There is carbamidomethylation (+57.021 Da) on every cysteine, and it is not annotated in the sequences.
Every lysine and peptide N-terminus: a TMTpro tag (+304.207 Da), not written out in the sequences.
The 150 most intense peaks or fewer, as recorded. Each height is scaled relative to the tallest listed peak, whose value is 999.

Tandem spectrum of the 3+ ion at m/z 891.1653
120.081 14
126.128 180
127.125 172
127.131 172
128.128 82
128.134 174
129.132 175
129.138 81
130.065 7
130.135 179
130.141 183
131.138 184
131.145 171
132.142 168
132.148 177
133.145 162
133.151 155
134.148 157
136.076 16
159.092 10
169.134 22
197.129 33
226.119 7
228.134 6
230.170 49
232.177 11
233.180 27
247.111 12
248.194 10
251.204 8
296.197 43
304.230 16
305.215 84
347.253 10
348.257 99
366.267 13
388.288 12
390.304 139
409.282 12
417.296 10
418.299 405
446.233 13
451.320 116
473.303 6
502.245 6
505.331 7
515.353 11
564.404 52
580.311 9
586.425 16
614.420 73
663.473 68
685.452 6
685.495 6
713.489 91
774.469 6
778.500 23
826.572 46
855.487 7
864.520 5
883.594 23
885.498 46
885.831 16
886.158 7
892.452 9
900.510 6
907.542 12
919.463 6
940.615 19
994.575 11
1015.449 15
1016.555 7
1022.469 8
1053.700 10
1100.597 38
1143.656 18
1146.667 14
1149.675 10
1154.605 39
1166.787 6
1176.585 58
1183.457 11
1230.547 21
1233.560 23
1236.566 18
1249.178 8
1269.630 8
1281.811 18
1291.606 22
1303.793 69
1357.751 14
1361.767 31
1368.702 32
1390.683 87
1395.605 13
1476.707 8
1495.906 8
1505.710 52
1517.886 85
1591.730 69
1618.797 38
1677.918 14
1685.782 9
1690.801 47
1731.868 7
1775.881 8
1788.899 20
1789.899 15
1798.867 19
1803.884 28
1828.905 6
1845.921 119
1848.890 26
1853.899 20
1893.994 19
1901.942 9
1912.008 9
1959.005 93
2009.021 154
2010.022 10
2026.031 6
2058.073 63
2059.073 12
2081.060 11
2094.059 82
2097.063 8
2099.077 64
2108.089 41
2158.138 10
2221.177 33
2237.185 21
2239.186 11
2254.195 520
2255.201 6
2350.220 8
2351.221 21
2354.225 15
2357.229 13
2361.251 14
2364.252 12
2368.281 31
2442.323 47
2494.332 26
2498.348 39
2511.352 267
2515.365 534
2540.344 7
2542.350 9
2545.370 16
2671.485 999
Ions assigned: 451.320 is y1; 564.404 is y2; 663.473 is y3; 778.500 is y4; 907.542 is y5; 994.575 is y6; 1154.605 is y7; 1269.630 is y8; 1368.702 is y9; 1505.710 is y10; 1618.797 is y11; 1731.868 is y12; 1788.899 is y13; 1845.921 is y14; 1959.005 is y15; 2058.073 is y16; 2254.195 is y18; 418.299 is b1; 515.353 is b2; 614.420 is b3; 713.489 is b4; 826.572 is b5; 883.594 is b6; 940.615 is b7; 1053.700 is b8; 1166.787 is b9; 1303.793 is b10; 1517.886 is b12; 1677.918 is b13; 1893.994 is b15; 2009.021 is b16; 2108.089 is b17; 2221.177 is b18; 1828.905 is y14-NH3; 2237.185 is y18-NH3; 390.304 is a1; 586.425 is a3; 685.495 is a4; 885.498 is parent-NH3(3+); 2671.485 is parent; 169.134 is internal PV-CO; 197.129 is internal PV; 228.134 is internal IGG; 296.197 is internal PVV; 409.282 is internal PVVI; 305.215 is whole tag; 126.128 is reporter; 127.125 is reporter; 127.131 is reporter; 128.128 is reporter; 128.134 is reporter; 129.132 is reporter; 129.138 is reporter; 130.135 is reporter; 130.141 is reporter; 131.138 is reporter; 131.145 is reporter; 132.142 is reporter; 132.148 is reporter; 133.145 is reporter; 133.151 is reporter; 134.148 is reporter; 885.831 is parent-NH3(3+) M+1; 886.158 is parent-NH3(3+) M+2; 1789.899 is y13 M+1; 2010.022 is b16 M+1; 2059.073 is y16 M+1; 2255.201 is y18 M+1
Best candidate: LPVVIGGLLDVDCSEDVIK with a sodium ion in place of a proton (+21.982 Da) (unlocalised) (90%)
From protein: Clathrin heavy chain 1 (Cltc, P11442); Neutral mass: 2670.474 Da

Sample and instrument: Sample: Rattus norvegicus. For digestion, trypsin was used. The mass spectrometer was Q Exactive HF.